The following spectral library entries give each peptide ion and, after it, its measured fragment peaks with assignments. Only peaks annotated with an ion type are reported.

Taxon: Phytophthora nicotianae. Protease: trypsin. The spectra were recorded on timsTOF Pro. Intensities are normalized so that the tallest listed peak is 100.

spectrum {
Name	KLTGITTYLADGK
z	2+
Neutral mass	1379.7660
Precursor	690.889
Peak m/z & int & Ion \\
319.159 & 1 & y3 \\
390.197 & 1 & y4 \\
614.387 & 1 & b6 \\
715.437 & 2 & b7 \\
749.383 & 1 & y7-H2O \\
767.398 & 1 & y7 \\
868.439 & 3 & y8 \\
878.508 & 2 & b8 \\
1038.533 & 2 & y10 \\
1039.536 & 2 & y10 M+1 \\
1139.592 & 9 & y11 \\
1252.679 & 1 & y12 \\
1380.775 & 100 & prec \\
}
Conf.: confident